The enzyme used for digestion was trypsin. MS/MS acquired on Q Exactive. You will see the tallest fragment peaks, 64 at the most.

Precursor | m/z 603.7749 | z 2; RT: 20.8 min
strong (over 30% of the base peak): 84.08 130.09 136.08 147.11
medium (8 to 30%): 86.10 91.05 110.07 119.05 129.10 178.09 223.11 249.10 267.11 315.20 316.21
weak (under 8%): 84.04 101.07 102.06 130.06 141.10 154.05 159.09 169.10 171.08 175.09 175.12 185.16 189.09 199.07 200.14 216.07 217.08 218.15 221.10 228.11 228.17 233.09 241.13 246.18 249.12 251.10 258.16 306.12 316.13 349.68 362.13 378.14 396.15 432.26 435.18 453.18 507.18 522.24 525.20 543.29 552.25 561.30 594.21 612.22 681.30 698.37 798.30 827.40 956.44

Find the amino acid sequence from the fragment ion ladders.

The precursor at m/z 603.7749 with charge 2+ has a neutral mass of 1205.535 Da.

Take water plus a proton (19.018) as the start and read the y series from the C-terminus:
y1 147.11: +128.09 = K
y2 246.18: +99.07 = V
y3 432.26: +186.08 = W
y4 561.30: +129.04 = E
y5 698.37: +137.07 = H
y6 827.40: +129.03 = E
y7 956.44: +129.04 = E
Subtract the last y ion from the whole peptide (MH+): 250.10 = tentatively S + Y, order unknown

From these steps alone: (250.10 Da)EEHEWVK.

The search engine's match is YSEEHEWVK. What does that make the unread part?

Gap 250.10 -> YS (250.095)
Its calculated mass is 1205.535 Da, and the precursor gives 1205.535.

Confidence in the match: 0.99
Marked peaks:
imm. E-H2O 84.04
imm. K-NH3 84.08
imm. E 102.06
imm. H 110.07
y1-H2O 129.10
y1-NH3 130.09
imm. Y 136.08
y1 147.11
imm. W 159.09
SE-CO internal 189.09
SE-H2O internal 199.07
SE internal 217.08
a2 223.11
y2-H2O 228.17
b2-H2O 233.09
y2 246.18
EH-H2O internal 249.10
b2 251.10
EH internal 267.11
EW internal 316.13
y5²⁺ 349.68
b3-H2O 362.13
EEH-H2O internal 378.14
EEH internal 396.15
y3 432.26
HEW-H2O internal 435.18
HEW internal 453.18
y8²⁺ 522.24
EEHE internal 525.20
y4-H2O 543.29
HEWV internal 552.25
y4 561.30
y5 698.37
y6 827.40
y7 956.44